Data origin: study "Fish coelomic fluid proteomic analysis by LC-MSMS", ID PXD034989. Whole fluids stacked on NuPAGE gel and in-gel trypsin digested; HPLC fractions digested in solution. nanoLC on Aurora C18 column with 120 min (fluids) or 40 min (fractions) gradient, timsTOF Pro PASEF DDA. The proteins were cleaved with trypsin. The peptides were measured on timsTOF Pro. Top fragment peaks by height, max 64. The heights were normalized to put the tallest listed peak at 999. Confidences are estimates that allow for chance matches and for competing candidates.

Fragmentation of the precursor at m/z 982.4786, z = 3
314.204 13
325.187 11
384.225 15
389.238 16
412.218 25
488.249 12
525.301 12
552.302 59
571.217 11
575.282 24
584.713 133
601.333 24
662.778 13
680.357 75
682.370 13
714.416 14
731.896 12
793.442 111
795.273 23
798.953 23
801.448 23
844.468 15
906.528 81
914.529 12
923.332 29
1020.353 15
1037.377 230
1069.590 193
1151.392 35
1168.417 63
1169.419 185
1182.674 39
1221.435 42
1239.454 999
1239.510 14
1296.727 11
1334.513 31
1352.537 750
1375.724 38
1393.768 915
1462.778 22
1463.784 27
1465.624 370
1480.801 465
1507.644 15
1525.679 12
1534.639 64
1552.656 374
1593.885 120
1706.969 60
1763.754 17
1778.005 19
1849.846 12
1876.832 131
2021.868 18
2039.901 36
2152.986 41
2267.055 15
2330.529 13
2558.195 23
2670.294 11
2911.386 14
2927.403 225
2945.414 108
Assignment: MPYGC[Carbamidomethyl]GEQNMAILSPNIYILQYLEK
Confidence: highly likely
Could also be: PMYGC[Carbamidomethyl]GEQNMAILSPNIYILQYLEK (less likely)
The order of two neighbouring residues is in doubt.
PTMs: carbamidomethylation on C5 | Chemical formula: C132H205N31O39S3 | Mass error: -1.1 ppm | Share of listed intensity explained: 86% | Observed mass: 2944.414 Da | Stretches of unproven order: M1-E7, E24-K25
Fragment annotation, taking the likeliest candidate: 314.204 = internal ILS | 325.187 = internal PNI | 389.238 = y3 | 412.218 = internal LSPN | 488.249 = internal PNIY | 552.302 = y4 | 601.333 = internal PNIYI | 680.357 = y5 | 714.416 = internal PNIYIL | 731.896 = y12-H2O++ | 793.442 = y6 | 795.273 = b7 | 906.528 = y7 | 923.332 = b8 | 1020.353 = b9-NH3 | 1037.377 = b9 | 1069.590 = y8 | 1151.392 = b10-NH3 | 1168.417 = b10 | 1182.674 = y9 | 1221.435 = b11-H2O | 1239.454 = b11 | 1296.727 = y10 | 1352.537 = b12 | 1393.768 = y11 | 1462.778 = y12-H2O | 1463.784 = y12-NH3 | 1465.624 = b13 | 1480.801 = y12 | 1534.639 = b14-H2O | 1552.656 = b14 | 1593.885 = y13 | 1706.969 = y14 | 1763.754 = b16 | 1778.005 = y15 | 1876.832 = b17 | 2021.868 = b18-H2O | 2039.901 = b18 | 2152.986 = b19 | 2670.294 = b23 | 2945.414 = precursor